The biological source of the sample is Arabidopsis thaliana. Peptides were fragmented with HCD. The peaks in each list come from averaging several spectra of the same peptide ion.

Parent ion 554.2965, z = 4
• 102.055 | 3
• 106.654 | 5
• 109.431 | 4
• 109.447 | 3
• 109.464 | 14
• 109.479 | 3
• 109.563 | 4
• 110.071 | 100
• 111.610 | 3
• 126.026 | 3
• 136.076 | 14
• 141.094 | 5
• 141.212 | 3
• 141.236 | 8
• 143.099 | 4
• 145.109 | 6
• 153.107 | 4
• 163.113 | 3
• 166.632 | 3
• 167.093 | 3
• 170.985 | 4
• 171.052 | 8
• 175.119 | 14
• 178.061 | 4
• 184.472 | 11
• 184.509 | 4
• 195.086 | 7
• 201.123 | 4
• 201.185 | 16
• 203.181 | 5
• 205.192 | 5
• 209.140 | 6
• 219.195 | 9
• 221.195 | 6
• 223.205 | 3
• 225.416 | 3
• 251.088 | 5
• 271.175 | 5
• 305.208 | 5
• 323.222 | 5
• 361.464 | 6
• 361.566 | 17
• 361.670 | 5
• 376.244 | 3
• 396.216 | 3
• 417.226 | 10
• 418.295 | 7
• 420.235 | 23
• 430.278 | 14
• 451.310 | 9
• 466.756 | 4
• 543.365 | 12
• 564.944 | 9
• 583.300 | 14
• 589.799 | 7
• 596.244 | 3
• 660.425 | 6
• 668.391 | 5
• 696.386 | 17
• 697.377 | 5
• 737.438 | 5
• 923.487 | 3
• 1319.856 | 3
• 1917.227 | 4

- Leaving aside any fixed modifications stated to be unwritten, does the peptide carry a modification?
  Yes. To be listed: an iTRAQ 8-plex tag on the N-terminus.

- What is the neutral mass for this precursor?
  2213.157 Da. Working: subtract the proton mass 1.00728 from the m/z, then multiply by 4.

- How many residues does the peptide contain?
  Peptide length = 17 residues.

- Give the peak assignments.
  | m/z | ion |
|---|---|
| 110.071 | H immonium |
| 136.076 | Y immonium |
| 167.093 | GH-CO internal |
| 175.119 | y1 |
| 195.086 | GH internal |
| 271.175 | y2-NH3 |
| 305.208 | tag ion |
| 417.226 | b4^2 |
| 420.235 | b1 |
| 430.278 | y4 |
| 466.756 | b5^2 |
| 543.365 | y5 |
| 583.300 | b2 |
| 589.799 | b7^2 |
| 668.391 | a3 |
| 696.386 | b3 |
| 697.377 | b3 M+1 |
| 737.438 | y7 |
| 923.487 | y9 |

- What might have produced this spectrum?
  [iTRAQ8plex]-DYIHVMDLADGHIAALR [0.99]

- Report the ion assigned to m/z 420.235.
  m/z 420.235 is b1: the first residue (D), charge 1+.

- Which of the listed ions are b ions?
  b1, b2, b3, b4, b5 and b7.

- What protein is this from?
  Bifunctional UDP-glucose 4-epimerase and UDP-xylose 4-epimerase 1 (UGE1, Q42605), residues 241 to 257 (other genes whose proteins hold it: 1).

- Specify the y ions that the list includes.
  y1, y4, y5, y7 and y9.